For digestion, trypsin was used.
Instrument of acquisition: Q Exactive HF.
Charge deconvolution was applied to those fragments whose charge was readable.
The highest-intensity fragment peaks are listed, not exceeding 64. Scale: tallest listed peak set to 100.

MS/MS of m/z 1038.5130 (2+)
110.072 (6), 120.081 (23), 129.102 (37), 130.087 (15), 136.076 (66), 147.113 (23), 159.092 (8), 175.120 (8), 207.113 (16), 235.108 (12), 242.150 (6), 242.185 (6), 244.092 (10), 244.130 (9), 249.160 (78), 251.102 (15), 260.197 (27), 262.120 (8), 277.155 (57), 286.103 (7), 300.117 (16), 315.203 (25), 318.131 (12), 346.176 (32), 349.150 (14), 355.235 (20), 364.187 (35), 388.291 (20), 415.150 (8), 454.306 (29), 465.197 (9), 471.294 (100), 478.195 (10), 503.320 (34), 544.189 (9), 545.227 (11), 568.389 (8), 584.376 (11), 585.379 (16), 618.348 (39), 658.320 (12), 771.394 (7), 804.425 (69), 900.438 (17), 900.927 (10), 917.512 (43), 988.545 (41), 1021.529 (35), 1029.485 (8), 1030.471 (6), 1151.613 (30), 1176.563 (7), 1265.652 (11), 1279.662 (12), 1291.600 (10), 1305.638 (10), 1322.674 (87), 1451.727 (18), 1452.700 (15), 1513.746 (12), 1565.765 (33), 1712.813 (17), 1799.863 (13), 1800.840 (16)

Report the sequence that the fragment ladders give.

Precursor record: m/z 1038.5130 | charge 2+ | neutral mass 2075.011 Da.

Here is the y series, read from the C-terminus and starting from water plus a proton (19.018):
y1 147.113: +128.095 = K
y2 260.197: +113.084 = L/I
y3 388.291: +128.094 = K
y4 503.320: +115.029 = D
y5 618.348: +115.028 = D
y6 804.425: +186.077 = W
y7 917.512: +113.087 = L/I
y8 988.545: +71.033 = A
y9 1151.613: +163.068 = Y
y10 1265.652: +114.039 = N
y11 1322.674: +57.022 = G
y12 1451.727: +129.053 = E
y13 1565.765: +114.038 = N
y15 1799.863: +234.098 = a gap that could be A + Y, or F + S, or H + P
Difference between MH+ and the last y ion: 276.16 = a gap that could be L/I + Y

b-ion series, N-terminus onward, starting at 1.007 (a proton):
b2 277.155: +276.148 = a gap that could be L/I + Y
b3 364.187: +87.032 = S

From b 364.187, y 1565.765 and the neutral mass: 147.07 = F

Together the steps give [276.148 Da]SFNEGNYALWDDKLK, with each open stretch written as its mass. L = Leu or Ile.

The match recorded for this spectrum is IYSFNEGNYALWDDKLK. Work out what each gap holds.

IY weighs 276.147, for the gap of 276.148.
The whole peptide comes to 2075.000 Da, against 2075.011 measured.

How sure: 90%
Peak assignments:
120.081 → Imm-F
129.102 → y1-H2O
130.087 → y1-NH3
136.076 → Imm-Y
147.113 → y1
159.092 → Imm-W
207.113 → SF-CO internal
235.108 → SF internal
242.185 → y2-H2O
244.092 → NE internal
244.130 → DK internal
249.160 → a2
251.102 → YS internal
260.197 → y2
262.120 → FN internal
277.155 → b2
346.176 → b3-H2O
349.150 → SFN internal
364.187 → b3
388.291 → y3
478.195 → SFNE internal
503.320 → y4
618.348 → y5
804.425 → y6
900.438 → y15^2
917.512 → y7
988.545 → y8
1151.613 → y9
1265.652 → y10
1305.638 → y11-NH3
1322.674 → y11
1451.727 → y12
1565.765 → y13
1712.813 → y14
1799.863 → y15